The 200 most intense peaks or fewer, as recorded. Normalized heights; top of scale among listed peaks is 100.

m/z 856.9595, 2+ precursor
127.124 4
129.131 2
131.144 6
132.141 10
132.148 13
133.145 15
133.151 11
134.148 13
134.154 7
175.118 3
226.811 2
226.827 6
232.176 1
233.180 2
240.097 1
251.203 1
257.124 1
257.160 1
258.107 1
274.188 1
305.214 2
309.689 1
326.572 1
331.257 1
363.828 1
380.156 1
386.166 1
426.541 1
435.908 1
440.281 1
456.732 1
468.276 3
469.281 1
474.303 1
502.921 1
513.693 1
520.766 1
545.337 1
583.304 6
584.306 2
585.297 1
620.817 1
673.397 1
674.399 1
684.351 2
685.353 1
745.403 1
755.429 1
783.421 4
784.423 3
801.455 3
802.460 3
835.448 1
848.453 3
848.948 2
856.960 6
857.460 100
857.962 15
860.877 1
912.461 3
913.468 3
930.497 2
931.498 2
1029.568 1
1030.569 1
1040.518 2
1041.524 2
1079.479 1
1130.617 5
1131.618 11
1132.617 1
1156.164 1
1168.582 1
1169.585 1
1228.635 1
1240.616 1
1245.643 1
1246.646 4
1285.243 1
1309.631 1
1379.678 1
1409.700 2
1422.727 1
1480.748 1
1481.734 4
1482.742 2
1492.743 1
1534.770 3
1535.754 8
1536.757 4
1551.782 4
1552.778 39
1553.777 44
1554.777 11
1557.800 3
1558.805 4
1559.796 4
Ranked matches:
1. [TMTpro]-YDTVEQQASIVR - 99%
Modified residues: a TMTpro tag on the N-terminus; Elemental formula: C68[13C]7H122N18[15N]2O25; Precursor error: -1.2 ppm; Explained intensity: 35%; Bonds covered: 10 of 11; Protein match: D-alanyl-D-alanine carboxypeptidase (Bd3459, Q6MHT0); Measured neutral mass: 1711.904 Da; Order not shown by the fragments: S9-I10
Peak assignments:
175.12	y1
274.19	y2
474.30	y4
545.34	y5
673.40	y6
801.46	y7
930.50	y8
1029.57	y9
1130.62	y10
1245.64	y11
468.28	b1
583.30	b2
684.35	b3
783.42	b4
912.46	b5
1040.52	b6
1168.58	b7
257.16	y2-NH3
913.47	y8-NH3
1309.63	b9-NH3
440.28	a1
755.43	a4
848.45	precursor-NH3++
856.96	precursor++
386.17	internal EQQ
305.21	tag ion
127.12	reporter
129.13	reporter
131.14	reporter
132.14	reporter
132.15	reporter
133.15	reporter
133.15	reporter
134.15	reporter
134.15	reporter
469.28	b1 M+1
584.31	b2 M+1
674.40	y6 M+1
685.35	b3 M+1
784.42	b4 M+1
802.46	y7 M+1
848.95	precursor-NH3++ M+1
931.50	y8 M+1
1030.57	y9 M+1
1041.52	b6 M+1
1169.59	b7 M+1

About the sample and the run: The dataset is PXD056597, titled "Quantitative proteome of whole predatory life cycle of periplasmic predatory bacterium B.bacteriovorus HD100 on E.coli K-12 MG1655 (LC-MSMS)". Sample organism: Bdellovibrio bacteriovorus HD100. The sample: strain: HD100 and K-12 MG1655; material: cell pellet; genotype: wild type; medium: Ca/HEPES buffer. Proteolytic enzyme: trypsin. Instrument used: Orbitrap Fusion Lumos.